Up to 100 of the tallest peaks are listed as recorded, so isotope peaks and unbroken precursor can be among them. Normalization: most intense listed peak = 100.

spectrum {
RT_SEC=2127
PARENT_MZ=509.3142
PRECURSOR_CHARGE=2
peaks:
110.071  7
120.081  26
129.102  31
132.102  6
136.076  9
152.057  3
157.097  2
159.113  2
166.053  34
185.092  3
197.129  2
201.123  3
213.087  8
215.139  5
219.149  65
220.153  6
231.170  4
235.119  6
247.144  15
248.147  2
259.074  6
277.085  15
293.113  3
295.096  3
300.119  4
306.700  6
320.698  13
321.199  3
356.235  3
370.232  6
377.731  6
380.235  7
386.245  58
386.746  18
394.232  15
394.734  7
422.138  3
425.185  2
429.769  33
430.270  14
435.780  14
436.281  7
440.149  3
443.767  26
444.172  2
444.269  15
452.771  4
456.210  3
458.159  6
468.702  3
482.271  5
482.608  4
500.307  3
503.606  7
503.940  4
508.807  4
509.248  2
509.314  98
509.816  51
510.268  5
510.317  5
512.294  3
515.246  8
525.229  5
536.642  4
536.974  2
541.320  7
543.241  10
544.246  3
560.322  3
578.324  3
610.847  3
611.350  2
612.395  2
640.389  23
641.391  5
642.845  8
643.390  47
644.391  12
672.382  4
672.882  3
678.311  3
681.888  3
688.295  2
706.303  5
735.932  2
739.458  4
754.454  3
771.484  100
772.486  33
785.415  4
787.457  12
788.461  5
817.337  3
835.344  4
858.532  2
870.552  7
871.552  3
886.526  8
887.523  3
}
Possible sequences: {"FVKGRQAVL": 0.99}
Molecular formula: C47H80N14O11; Precursor error: +0.7 ppm; Explained intensity: 62%; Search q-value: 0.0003; Organism: Homo sapiens; Observed mass: 1016.614 Da
Fragment annotation:
imm F	120.081
y1	132.102
a2	219.149
a2 iso1	220.153
y2	231.170
b2	247.144
b2 iso1	248.147
y7-NH3^2+	377.731
y7^2+	386.245
y7^2+ iso1	386.746
b7^2+	394.232
b7^2+ iso1	394.734
y8^2+	435.780
y8^2+ iso1	436.281
b8^2+	443.767
b8^2+ iso1	444.269
parent-H2O^2+	500.307
parent^2+	509.314
parent^2+ iso1	509.816
parent^2+ iso2	510.317
y6	643.390
y6 iso1	644.391
y7-NH3	754.454
y7	771.484
y7 iso1	772.486
b7	787.457
b7 iso1	788.461
a8	858.532
y8	870.552
y8 iso1	871.552
b8	886.526
b8 iso1	887.523

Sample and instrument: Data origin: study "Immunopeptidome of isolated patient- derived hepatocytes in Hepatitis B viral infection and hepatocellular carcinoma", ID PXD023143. Sampled organism(s): Homo sapiens. Conditions of this sample: extract: HLA-I bound peptides (immunoprecipitation). There was no protease digestion in this experiment. Peptides were fragmented with HCD and the spectra were recorded on Orbitrap Fusion Lumos.